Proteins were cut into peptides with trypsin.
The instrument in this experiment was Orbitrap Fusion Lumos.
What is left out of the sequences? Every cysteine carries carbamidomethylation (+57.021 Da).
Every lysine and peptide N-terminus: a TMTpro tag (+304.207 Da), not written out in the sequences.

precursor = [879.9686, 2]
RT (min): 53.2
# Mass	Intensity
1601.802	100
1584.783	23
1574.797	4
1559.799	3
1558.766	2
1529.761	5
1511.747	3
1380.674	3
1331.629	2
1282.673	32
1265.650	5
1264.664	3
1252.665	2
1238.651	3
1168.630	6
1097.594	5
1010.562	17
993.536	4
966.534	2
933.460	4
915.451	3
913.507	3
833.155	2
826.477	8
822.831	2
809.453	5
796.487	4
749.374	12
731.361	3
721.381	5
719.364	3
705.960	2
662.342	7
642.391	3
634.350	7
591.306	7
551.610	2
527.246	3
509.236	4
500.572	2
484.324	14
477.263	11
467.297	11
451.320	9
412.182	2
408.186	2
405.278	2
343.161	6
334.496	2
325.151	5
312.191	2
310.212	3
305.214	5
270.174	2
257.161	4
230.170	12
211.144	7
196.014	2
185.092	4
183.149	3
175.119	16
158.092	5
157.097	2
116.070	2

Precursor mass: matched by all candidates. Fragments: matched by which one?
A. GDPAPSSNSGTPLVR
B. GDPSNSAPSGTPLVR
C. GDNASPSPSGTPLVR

Which one? C, GDNASPSPSGTPLVR. Counting the matched b and y ions gives 5 for A, 7 for B and 14 for C.

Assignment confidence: 0.99
Annotated peaks:
- 157.10: int. SP-CO
- 158.09: y1-NH3
- 175.12: y1
- 183.15: int. PL-CO
- 185.09: int. SP
- 211.14: int. PL
- 257.16: y2-NH3
- 305.21: whole tag
- 310.21: int. PLV
- 312.19: int. TPL
- 343.16: int. ASPS
- 467.30: y4-NH3
- 477.26: b2
- 484.32: y4
- 527.25: int. PSPSGT
- 591.31: b3
- 634.35: a4
- 642.39: y6
- 662.34: b4
- 721.38: a5
- 731.36: b5-H2O
- 749.37: b5
- 809.45: y8-NH3
- 826.48: y8
- 913.51: y9
- 915.45: b7-H2O
- 933.46: b7
- 993.54: y10-NH3
- 1010.56: y10
- 1097.59: y11
- 1168.63: y12
- 1264.66: y13-H2O
- 1265.65: y13-NH3
- 1282.67: y13
- 1380.67: y14-NH3